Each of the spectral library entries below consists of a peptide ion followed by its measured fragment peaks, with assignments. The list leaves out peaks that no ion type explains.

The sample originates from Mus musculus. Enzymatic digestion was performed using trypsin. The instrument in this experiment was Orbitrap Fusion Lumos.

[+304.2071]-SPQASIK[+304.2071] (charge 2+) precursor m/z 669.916
226.118 10 int. PQ
297.155 7 int. PQA
305.214 23 intact tag
364.250 17 a1+
392.245 100 b1+
451.319 49 y1+
474.295 6 y6++
564.403 15 y2+
589.362 6 a3+
617.357 20 b3+
651.435 32 y3+
688.393 22 b4+
722.472 28 y4+
747.433 4 a5+
757.413 8 b5-H2O+
775.426 26 b5+
850.530 5 y5+
870.496 6 b6-H2O+
888.510 15 b6+
947.582 80 y6+
How sure: confident, 99%

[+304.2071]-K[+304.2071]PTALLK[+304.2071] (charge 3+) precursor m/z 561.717
252.134 3 int. PTA-H2O
270.144 4 int. PTA
305.214 22 intact tag
383.228 6 int. PTAL
451.319 52 y1+
496.308 3 int. PTALL
564.403 32 y2+
677.486 19 y3+
709.520 29 a1+
737.515 83 b1+
748.522 12 y4+
849.569 5 y5+
928.612 4 y6-H2O+
935.618 10 b3+
946.623 100 y6+
978.657 7 a4+
1006.652 25 b4+
1091.742 5 a5+
1119.737 36 b5+
1232.820 22 b6+
How sure: confident, 99%